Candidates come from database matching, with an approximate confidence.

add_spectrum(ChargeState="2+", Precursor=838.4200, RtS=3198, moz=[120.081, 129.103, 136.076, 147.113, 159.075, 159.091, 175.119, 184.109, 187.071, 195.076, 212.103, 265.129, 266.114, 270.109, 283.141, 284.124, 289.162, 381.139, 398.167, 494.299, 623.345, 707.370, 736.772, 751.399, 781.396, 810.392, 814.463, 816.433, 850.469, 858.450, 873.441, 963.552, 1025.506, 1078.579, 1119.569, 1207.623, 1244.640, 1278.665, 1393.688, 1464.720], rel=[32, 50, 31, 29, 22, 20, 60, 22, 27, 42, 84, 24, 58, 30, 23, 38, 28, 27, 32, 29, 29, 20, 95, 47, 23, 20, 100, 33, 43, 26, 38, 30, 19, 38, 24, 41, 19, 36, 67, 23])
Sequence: NPADAEDLVQETFVK 90%
PTMs: none
Bond coverage: 12 of 14
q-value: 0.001
Source protein: RNA polymerase sigma factor (FRAAL6010, Q0RD39)
Neutral mass: 1674.825 Da
Order not shown by the fragments: T12-V14
Fragment ions: immonium F = 120.081 | y1-H2O = 129.103 | y1 = 147.113 | internal AD-CO = 159.075 | a2 = 184.109 | internal AD = 187.071 | b2-NH3 = 195.076 | b2 = 212.103 | b3-H2O = 265.129 | b3-NH3 = 266.114 | b3 = 283.141 | internal PAD = 284.124 | b4-NH3 = 381.139 | b4 = 398.167 | y4 = 494.299 | y5 = 623.345 | y6 = 751.399 | y14²⁺ = 781.396 | y7 = 850.469 | y8 = 963.552 | y9 = 1078.579 | y10 = 1207.623 | y11 = 1278.665 | y12 = 1393.688 | y13 = 1464.720

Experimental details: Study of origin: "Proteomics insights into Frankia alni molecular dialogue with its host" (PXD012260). Species of origin: Frankia alni ACN14a. Recorded for this sample: strain: ACN14a. The peptides result from digestion with trypsin. Spectra from Q Exactive.